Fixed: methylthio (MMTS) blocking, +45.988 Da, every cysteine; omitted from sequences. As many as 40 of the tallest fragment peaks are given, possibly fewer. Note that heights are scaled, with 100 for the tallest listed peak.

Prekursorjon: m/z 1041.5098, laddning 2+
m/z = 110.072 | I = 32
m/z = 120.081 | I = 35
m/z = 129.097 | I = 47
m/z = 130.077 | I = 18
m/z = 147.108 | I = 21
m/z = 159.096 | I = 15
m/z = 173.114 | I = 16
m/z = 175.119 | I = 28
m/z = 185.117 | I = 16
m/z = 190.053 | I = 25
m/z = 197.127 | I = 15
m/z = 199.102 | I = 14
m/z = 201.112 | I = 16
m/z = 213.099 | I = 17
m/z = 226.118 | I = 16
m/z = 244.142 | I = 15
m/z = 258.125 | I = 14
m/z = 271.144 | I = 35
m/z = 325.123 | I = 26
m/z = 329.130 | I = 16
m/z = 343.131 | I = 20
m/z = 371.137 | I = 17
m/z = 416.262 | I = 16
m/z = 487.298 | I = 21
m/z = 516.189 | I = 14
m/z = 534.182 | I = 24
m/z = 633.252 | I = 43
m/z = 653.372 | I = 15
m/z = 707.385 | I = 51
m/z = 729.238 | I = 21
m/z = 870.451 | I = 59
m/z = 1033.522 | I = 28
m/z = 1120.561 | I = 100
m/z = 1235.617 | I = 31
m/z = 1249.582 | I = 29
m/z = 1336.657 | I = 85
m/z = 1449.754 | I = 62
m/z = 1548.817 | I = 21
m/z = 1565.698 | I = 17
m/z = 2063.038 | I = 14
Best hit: (+42.01)-M(+15.99)ESQVITNPEEITTLYR
Certainty: 90%
Theoretical neutral mass: 2080.9987 Da
Backbone bonds with an ion: 7 of 16
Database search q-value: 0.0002
Source protein: Acylamino-acid-releasing enzyme (Apeh, A0AAD8G0J4)
Position in protein: 1-17
Observed mass: 2081.005 Da
Residues whose order the peaks leave open: E2-Q4, N8-I12, T13-Y16
Marked peaks: 175.119 is y1 | 190.053 is b1 | 534.182 is b4 | 633.252 is b5 | 653.372 is y5 | 1235.617 is y10 | 1336.657 is y11 | 1449.754 is y12 | 1548.817 is y13

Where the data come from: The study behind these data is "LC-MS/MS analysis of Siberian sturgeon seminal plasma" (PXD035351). Species sampled: Acipenser baerii. The sample: material: seminal plasma; treatment: LH-RH injection. For digestion, trypsin was used. Instrument of acquisition: Orbitrap Exploris 480.